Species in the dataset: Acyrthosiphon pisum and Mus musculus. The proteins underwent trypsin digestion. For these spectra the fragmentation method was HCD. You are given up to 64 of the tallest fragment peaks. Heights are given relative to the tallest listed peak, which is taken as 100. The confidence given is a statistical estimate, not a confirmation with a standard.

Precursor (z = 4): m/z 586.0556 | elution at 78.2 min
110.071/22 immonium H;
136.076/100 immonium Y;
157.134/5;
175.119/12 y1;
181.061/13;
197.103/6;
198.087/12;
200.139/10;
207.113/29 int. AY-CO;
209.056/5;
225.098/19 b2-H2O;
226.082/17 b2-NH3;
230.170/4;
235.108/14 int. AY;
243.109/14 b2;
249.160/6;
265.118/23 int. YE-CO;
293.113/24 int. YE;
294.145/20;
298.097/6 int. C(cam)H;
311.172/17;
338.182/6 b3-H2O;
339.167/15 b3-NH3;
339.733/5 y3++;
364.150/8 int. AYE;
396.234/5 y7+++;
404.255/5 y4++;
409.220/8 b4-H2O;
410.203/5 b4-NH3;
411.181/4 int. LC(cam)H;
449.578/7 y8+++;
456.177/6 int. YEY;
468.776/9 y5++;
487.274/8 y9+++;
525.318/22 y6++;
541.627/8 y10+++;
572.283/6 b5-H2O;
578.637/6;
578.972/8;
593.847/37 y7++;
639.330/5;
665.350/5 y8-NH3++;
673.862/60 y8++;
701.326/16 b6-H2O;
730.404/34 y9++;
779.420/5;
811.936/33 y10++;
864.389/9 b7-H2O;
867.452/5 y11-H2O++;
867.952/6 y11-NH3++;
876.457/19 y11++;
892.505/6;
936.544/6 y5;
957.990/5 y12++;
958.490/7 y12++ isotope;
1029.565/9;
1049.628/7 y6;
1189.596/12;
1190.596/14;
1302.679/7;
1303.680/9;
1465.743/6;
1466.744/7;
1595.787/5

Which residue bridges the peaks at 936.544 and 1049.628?
A difference of 113.084 is observed; it matches leucine or isoleucine (L/I), residue mass 113.084.

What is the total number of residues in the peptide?
16 amino acid residues.

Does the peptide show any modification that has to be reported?
Yes. The peptide carries the following: carbamidomethylation on C9 and a TMTpro tag on K15.

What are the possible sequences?
QNIAYEYLC(cam)HLEEAK(tmtpro)R
Confidence: 99%